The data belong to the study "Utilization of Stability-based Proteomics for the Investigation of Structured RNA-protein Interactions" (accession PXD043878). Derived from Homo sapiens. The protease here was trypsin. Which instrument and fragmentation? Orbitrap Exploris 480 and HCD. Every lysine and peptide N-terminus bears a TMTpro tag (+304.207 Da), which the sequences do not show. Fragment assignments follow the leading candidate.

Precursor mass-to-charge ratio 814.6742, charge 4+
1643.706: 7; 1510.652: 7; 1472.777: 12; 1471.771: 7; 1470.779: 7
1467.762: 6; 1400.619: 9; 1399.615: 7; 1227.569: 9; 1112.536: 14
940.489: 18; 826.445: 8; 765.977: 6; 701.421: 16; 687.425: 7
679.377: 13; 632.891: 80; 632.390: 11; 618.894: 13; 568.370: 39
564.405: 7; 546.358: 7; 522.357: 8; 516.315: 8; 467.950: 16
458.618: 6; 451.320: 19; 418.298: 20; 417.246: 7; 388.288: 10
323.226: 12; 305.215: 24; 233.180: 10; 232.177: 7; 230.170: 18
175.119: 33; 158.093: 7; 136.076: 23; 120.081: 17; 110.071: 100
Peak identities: 175.119 y1 +R, 417.246 y3 +IE, 516.315 y4 +V, 679.377 y5 +Y, 826.445 y6 +F, 940.489 y7 +N, 1112.536 y9 +GD, 1227.569 y10 +D, 1399.615 y12 +GD, 418.298 b1 +I, 568.370 b5^2+, 632.891 b6^2+ +E, 701.421 b7^2+ +H, 467.950 b7^3+, 158.093 y1-NH3, 1510.652 y13-NH3, 1467.762 b21-H2O^2+, 110.071 H immonium, 120.081 F immonium, 136.076 Y immonium, 305.215 intact tag, 1400.619 y12 13C
Ranked matches: {"IVKADEHVIDQGDDGDNFYVIER": "99%"}
Modified residues: only the fixed ones
Formula: C131[13C]14H225N33[15N]4O47
Mass error: -0.9 ppm
Matched intensity: 73%
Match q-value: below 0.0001
Protein: cAMP-dependent protein kinase type II-alpha regulatory subunit (PRKAR2A, P13861)
Protein positions: 159-181
Observed mass: 3254.668 Da
Order not fixed by the main ion series: V2-D5, V8-Q11, G12-D13, G15-D16, I21-E22